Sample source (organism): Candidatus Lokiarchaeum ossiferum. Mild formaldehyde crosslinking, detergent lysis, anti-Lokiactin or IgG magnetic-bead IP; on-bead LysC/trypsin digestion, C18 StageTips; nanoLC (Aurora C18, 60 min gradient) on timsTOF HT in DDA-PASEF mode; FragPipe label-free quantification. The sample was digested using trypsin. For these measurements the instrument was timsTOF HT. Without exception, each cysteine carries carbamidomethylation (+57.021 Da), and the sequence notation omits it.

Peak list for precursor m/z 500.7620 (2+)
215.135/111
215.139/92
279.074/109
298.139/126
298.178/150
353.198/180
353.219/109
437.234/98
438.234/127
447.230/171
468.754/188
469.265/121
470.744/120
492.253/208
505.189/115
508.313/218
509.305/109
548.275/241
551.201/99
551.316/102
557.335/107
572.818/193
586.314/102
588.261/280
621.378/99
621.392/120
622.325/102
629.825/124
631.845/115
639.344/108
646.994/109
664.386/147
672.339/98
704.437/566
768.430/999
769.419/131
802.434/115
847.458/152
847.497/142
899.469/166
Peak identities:
mz,ion
508.313,y4
621.392,y5 +L
768.430,y6 +M[+15.9949]
899.469,y7 +M
704.437,y6-CH4SO
492.253,parent-NH3++
Sequence: TMM[+15.9949]LTLFK (confidence 99%)
Molecular formula: C45H77N9O12S2; Precursor mass error: -3.9 ppm; Backbone bonds with an ion: 4 of 7; Observed mass: 999.509 Da; Residues the ladder does not order: T5-K8